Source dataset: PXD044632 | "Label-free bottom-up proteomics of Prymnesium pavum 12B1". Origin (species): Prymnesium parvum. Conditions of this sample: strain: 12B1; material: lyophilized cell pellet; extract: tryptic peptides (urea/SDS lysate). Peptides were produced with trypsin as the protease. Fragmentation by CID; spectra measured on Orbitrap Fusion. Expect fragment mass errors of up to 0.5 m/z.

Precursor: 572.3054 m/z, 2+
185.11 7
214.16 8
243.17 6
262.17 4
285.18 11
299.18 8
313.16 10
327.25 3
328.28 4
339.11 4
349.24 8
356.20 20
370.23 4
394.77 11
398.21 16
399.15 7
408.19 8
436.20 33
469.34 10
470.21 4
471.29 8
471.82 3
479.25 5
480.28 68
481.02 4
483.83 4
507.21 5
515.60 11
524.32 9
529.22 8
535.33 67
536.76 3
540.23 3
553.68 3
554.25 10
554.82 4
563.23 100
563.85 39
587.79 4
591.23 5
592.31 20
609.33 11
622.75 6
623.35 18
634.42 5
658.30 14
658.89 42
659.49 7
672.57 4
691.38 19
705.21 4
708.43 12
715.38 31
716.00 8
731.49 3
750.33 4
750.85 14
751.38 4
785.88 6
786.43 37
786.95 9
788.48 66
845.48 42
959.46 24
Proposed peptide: ALNGPGVVSSSR
Estimated probability: 99%
Other contenders: none found
Elemental formula: C47H82N16O17 | Explained intensity: 57% | Bond coverage: 10 of 11 | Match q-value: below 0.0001 | Organism: Prymnesium parvum | Observed mass: 1142.596 Da | Stretches of unproven order: S11-R12
Ions assigned:
- 262.17: y2
- 349.24: y3
- 436.20: y4
- 535.33: y5
- 634.42: y6
- 691.38: y7
- 788.48: y8
- 394.77: y8^2
- 845.48: y9
- 959.46: y10
- 480.28: y10^2
- 536.76: y11^2
- 185.11: b2
- 299.18: b3
- 356.20: b4
- 609.33: b7
- 708.43: b8
- 471.29: y10-18^2
- 339.11: b4-17
- 592.31: b7-17
- 328.28: a4
- 563.23: precursor-18^2